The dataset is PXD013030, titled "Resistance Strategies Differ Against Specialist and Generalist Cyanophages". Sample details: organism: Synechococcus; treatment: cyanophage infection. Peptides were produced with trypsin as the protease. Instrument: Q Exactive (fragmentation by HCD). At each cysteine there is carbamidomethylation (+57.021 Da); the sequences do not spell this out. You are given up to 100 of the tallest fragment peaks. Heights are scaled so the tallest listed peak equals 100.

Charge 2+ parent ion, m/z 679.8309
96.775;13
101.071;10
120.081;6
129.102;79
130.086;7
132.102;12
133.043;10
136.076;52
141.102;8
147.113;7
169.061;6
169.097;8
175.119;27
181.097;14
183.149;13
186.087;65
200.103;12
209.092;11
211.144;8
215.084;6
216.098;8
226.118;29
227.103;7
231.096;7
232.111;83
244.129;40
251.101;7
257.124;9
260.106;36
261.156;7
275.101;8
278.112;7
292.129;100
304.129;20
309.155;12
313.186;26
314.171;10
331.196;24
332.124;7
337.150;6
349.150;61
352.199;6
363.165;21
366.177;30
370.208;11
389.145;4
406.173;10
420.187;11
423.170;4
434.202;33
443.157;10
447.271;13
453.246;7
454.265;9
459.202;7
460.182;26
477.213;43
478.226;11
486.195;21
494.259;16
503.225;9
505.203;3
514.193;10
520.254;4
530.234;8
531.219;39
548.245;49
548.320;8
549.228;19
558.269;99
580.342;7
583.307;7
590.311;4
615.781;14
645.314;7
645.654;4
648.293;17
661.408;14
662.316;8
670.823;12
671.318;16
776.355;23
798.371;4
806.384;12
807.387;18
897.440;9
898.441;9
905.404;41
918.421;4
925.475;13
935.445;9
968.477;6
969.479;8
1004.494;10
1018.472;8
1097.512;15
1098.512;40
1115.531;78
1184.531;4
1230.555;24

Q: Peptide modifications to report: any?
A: None to report.

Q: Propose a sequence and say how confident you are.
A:
- KDPLEQVDSGDR - 0.99

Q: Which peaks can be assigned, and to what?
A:
101.071 → Imm-Q
175.119 → y1
226.118 → b2-H2O
227.103 → b2-NH3
244.129 → b2
313.186 → a3
434.202 → y4
454.265 → b4
531.219 → y5-H2O
549.228 → y5
558.269 → y10++
583.307 → b5
615.781 → y11++
648.293 → y6
670.823 → precursor-H2O++
671.318 → precursor-NH3++
776.355 → y7
905.404 → y8
925.475 → b8
1018.472 → y9
1097.512 → y10-H2O
1098.512 → y10-NH3
1115.531 → y10
1184.531 → b11
1230.555 → y11

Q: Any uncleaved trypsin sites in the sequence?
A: The count is 1, after K1.

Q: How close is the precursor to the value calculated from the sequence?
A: The m/z should be 679.8310 in theory, so the error is -0.1 ppm.

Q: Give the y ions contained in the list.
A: y1, y4, y5, y6, y7, y8, y9, y10 and y11.

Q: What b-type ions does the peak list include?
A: b2, b4, b5, b8 and b11.